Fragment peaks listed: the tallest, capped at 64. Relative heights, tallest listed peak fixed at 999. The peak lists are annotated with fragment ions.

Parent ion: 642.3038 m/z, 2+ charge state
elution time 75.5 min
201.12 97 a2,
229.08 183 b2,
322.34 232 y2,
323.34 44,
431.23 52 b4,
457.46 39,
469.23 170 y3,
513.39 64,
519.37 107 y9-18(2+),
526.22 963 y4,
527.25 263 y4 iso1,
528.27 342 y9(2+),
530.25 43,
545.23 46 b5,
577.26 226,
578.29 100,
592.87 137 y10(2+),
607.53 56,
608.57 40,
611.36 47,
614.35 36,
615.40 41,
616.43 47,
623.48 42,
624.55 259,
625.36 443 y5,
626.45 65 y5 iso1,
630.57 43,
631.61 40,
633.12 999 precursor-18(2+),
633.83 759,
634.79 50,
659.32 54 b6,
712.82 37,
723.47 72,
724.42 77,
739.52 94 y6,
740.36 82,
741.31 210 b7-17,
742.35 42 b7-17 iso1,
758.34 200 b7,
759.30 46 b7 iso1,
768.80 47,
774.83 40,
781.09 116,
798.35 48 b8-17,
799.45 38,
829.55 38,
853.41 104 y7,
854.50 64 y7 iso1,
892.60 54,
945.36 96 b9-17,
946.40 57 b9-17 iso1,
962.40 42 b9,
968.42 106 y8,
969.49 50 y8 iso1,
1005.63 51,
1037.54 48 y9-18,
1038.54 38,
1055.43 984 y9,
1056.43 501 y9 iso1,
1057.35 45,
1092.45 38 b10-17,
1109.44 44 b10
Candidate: VESDNNVGFFR
Reliability: near certain
Lower-ranked matches: none close
Theoretical neutral mass: 1282.5942 Da | Precursor mass error: -0.9 ppm | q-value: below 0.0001 | Order not fixed by the main ion series: none

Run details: Derived from Magallana gigas. The sample: material: gill mitochondria; extract: phosphoprotein-enriched mitochondrial proteins. Proteins were cut into peptides with trypsin. Precursors were fragmented using CID. Fragment tolerance: 0.5 m/z.